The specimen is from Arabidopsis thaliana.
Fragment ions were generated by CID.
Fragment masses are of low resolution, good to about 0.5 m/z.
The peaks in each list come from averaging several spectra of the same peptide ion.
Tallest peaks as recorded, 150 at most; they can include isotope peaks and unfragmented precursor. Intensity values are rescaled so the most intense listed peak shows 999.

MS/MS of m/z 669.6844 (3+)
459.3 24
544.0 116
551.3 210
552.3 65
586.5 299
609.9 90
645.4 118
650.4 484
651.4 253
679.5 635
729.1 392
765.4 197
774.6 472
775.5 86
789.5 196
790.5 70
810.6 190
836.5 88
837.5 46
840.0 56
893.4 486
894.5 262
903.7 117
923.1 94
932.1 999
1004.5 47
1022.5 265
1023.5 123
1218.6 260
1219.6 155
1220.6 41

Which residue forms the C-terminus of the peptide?
Arginine, R.

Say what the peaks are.
551.3 y5, 650.4 y6 +V, 765.4 y7 +D, 836.5 y8 +A, 893.4 y9 +G, 1022.5 y10 +E, 1218.6 y12 +PV, 609.9 y12(2+), 774.6 y14(2+) +GK(+144.10), 903.7 y16(2+) +EE, 789.5 b5, 586.5 b9(2+), 679.5 b11(2+) +AD, 729.1 b12(2+) +V, 810.6 b13(2+) +Y, 1004.5 y10-H2O, 651.4 y6 M+1, 790.5 b5 M+1, 837.5 y8 M+1, 894.5 y9 M+1, 1023.5 y10 M+1, 1219.6 y12 M+1

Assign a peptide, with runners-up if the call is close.
* (+144.10)-GEEGK(+144.10)PVEGADVYVGGR (99%)

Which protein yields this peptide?
Ferredoxin--nitrite reductase, chloroplastic (NIR1, Q39161), residues 526 to 542.

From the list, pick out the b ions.
b5, b9, b11, b12 and b13.